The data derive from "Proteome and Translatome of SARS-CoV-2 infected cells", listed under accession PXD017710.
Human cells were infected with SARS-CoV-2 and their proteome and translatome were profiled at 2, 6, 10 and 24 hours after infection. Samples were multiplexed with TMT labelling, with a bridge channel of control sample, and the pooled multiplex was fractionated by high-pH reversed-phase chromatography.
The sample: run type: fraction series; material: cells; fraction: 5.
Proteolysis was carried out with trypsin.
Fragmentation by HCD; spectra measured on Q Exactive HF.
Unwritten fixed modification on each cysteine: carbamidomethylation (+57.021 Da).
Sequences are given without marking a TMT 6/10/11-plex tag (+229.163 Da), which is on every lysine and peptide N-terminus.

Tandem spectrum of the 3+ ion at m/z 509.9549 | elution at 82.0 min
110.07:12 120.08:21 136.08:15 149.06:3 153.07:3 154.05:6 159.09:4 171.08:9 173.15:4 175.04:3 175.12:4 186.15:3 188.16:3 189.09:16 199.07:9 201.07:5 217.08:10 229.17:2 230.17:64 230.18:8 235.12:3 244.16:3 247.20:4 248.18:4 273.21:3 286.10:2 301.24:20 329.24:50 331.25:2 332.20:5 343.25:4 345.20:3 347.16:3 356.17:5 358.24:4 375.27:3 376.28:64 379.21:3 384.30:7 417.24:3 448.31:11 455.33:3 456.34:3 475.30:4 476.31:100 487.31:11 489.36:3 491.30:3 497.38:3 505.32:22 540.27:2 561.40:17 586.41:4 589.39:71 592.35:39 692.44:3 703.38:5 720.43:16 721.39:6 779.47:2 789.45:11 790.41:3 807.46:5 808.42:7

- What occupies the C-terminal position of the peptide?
  Lysine (K)

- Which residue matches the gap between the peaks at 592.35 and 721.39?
  They sit 129.04 apart, and that matches glutamate (E) (residue mass 129.04).

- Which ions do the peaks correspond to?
  376.28: y1, 505.32: y2, 592.35: y3, 721.39: y4, 808.42: y5, 329.24: b1, 476.31: b2, 589.39: b3, 720.43: b4, 807.46: b5, 487.31: y2-H2O, 244.16: y2-H2O(2+), 703.38: y4-H2O, 790.41: y5-H2O, 789.45: b5-H2O, 301.24: a1, 448.31: a2, 561.40: a3, 692.44: a4, 779.47: a5, 189.09: int(SE-CO), 199.07: int(SE-H2O), 217.08: int(SE), 120.08: imm(F), 230.17: tag ion

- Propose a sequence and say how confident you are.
  1) VFLMSESEK (confident, 99%)

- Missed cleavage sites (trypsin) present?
  No, none.

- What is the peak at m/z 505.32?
  The peak at m/z 505.32 comes from y2, that is, the last 2 residues (EK), charge 1+.

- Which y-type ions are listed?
  y1, y2, y3, y4 and y5.

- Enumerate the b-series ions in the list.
  b1, b2, b3, b4 and b5.